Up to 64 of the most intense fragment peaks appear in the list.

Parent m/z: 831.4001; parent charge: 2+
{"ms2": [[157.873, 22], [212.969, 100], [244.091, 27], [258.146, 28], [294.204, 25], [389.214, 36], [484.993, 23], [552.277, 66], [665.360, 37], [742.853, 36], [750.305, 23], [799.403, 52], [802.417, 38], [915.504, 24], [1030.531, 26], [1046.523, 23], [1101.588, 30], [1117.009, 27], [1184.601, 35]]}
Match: LGDQM[Oxidation]ADLHLYNQK
How sure: confident
PTMs: oxidation on M5; Mass error: -1.4 ppm; Matched intensity: 58%; Bond coverage: 6 of 13; Protein: protein-ribulosamine 3-kinase (FN3K, A0AAA9TNS6); Measured neutral mass: 1660.786 Da; Order not fixed by the main ion series: L1-A6, N12-K14
Assigned peaks: 389.21 (y3); 552.28 (y4); 665.36 (y5); 802.42 (y6); 915.50 (y7); 1030.53 (y8); 1184.60 (y10-CH4SO); 1046.52 (b10-CH4SO); 258.15 (a3); 799.40 (precursor-CH4SO++); 244.09 (int. DQ)

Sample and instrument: Species sampled: Bos taurus. Experimental condition: strain: German Holstein; material: kidney cortex and medulla; medium: total mixed ration, 15% crude protein. Protease: trypsin. Run on Q Exactive HF.